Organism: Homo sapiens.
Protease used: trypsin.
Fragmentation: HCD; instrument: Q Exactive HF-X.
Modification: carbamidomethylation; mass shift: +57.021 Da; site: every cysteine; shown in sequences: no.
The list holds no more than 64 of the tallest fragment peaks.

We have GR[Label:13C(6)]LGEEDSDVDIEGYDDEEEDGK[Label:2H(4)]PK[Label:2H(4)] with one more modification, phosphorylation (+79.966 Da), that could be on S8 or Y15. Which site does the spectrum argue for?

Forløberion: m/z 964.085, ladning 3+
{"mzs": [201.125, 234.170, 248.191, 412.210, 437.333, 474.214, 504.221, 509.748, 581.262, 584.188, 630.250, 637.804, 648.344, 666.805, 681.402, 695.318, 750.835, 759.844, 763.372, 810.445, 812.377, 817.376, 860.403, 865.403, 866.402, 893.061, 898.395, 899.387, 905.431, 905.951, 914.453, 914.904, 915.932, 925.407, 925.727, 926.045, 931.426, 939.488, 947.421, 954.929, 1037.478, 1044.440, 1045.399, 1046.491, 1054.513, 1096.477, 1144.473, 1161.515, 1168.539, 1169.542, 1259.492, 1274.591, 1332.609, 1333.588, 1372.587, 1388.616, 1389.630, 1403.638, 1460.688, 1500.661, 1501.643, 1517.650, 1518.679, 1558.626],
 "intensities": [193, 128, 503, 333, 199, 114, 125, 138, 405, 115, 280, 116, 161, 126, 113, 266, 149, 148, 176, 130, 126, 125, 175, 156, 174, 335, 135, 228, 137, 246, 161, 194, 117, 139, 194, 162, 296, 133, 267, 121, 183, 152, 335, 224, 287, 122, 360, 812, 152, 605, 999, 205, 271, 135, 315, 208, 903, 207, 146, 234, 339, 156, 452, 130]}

GR[Label:13C(6)]LGEEDS[Phospho]DVDIEGYDDEEEDGK[Label:2H(4)]PK[Label:2H(4)], modified at S8. Ion evidence (b11 at 1259.492, y12 at 1389.630 and y13 at 1518.679) fits S8, not Y15.

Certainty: firm
What each peak is: y2 248.191; y4 437.333; b9-H3PO4^2+ 474.214; b11-H3PO4^2+ 581.262; b11^2+ 630.250; b12-H3PO4^2+ 637.804; b6 648.344; y11^2+ 666.805; y6 681.402; y12^2+ 695.318; y13-H2O^2+ 750.835; y13^2+ 759.844; b7 763.372; y7 810.445; b15-H3PO4^2+ 812.377; y16-NH3^2+ 914.904; precursor-H3PO4^3+ 931.426; y8 939.488; b9-H3PO4 947.421; y9-NH3 1037.478; b9 1045.399; b10-H3PO4 1046.491; y9 1054.513; b10 1144.473; b11-H3PO4 1161.515; y10 1169.542; b11 1259.492; b12-H3PO4 1274.591; y11 1332.609; b12 1372.587; y12 1389.630; b13-H3PO4 1403.638; y13-H2O 1500.661; y13 1518.679; b14 1558.626